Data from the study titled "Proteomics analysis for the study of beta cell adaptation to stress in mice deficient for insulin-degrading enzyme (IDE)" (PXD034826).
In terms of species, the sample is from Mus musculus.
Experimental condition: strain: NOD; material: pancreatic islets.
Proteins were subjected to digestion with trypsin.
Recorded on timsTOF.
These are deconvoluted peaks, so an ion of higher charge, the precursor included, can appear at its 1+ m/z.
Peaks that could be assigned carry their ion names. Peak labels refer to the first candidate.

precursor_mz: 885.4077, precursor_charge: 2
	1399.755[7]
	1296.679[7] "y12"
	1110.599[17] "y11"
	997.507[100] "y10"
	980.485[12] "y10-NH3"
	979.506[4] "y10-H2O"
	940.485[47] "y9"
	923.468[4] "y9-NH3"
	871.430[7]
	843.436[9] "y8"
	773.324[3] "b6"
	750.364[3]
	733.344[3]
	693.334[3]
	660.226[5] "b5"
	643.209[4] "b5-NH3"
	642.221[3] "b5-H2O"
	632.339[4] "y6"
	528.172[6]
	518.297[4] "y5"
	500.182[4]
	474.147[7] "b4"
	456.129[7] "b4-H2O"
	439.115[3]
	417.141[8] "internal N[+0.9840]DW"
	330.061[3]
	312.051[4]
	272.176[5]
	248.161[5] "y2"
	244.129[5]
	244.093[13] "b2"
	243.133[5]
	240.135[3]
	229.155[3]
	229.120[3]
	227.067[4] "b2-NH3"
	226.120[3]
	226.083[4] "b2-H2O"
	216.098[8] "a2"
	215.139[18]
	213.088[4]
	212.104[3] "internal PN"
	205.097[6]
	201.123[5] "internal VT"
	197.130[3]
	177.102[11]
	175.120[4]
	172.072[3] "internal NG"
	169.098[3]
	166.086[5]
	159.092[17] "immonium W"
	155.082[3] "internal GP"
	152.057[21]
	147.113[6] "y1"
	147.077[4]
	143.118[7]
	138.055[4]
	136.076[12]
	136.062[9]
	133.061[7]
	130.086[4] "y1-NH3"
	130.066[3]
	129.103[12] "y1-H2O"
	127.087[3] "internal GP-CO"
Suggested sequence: DQN[+0.9840]DWIGPPNNNGVTK
P(correct): 95%
Mods: deamidation on N3 | Elemental formula: C75H112N22O28 | Calculated monoisotopic mass: 1768.8016 Da | Measured neutral mass: 1768.801 Da | Order not fixed by the main ion series: D1-Q2, N3-D4, P9-N10, N12-V14